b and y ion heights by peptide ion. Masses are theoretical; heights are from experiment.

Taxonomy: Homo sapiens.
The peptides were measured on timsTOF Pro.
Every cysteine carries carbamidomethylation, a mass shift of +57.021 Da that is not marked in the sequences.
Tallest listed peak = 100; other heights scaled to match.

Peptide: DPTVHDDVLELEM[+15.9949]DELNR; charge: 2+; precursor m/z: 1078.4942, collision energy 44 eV
402.246 57.0 (y_3),
413.203 10.0 (b_4),
531.289 55.0 (y_4),
550.262 53.0 (b_5),
646.315 48.0 (y_5),
665.289 57.0 (b_6),
793.351 48.0 (y_6),
879.384 100.0 (b_8),
922.393 49.0 (y_7),
992.468 26.0 (b_9),
1035.478 31.0 (y_8),
1121.511 47.0 (b_10),
1164.520 64.0 (y_9),
1277.604 22.0 (y_10),
1363.638 10.0 (b_12),
1491.700 21.0 (y_12)

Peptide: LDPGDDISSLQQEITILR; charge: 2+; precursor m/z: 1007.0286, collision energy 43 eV
229.118 19.2 (b_2),
288.203 100.0 (y_2),
326.171 39.2 (b_3),
401.287 37.5 (y_3),
498.219 47.5 (b_5),
502.335 50.8 (y_4),
613.246 24.2 (b_6),
615.419 45.8 (y_5),
726.330 62.5 (b_7),
744.461 20.0 (y_6),
813.362 89.2 (b_8),
872.520 40.8 (y_7),
900.395 8.3 (b_9),
1000.579 28.3 (y_8),
1013.479 52.5 (b_10),
1141.537 21.7 (b_11),
1200.695 20.0 (y_10),
1287.727 20.8 (y_11),
1398.638 30.0 (b_13),
1400.811 47.5 (y_12),
1511.722 10.8 (b_14)

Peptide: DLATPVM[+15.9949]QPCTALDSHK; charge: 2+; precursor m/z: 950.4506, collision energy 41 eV
229.118 61.5 (b_2),
284.172 100.0 (y_2),
300.155 75.0 (b_3),
371.204 55.8 (y_3),
401.203 26.9 (b_4),
486.231 45.2 (y_4),
498.256 66.4 (b_5),
597.324 60.6 (b_6),
599.315 39.4 (y_5),
670.352 48.1 (y_6),
744.360 59.6 (b_7),
771.400 22.1 (y_7),
872.418 15.4 (b_8),
1028.483 9.6 (y_9),
1129.502 36.5 (b_10),
1156.542 13.5 (y_10),
1301.586 26.0 (b_12),
1303.577 47.1 (y_11),
1499.698 39.4 (y_13)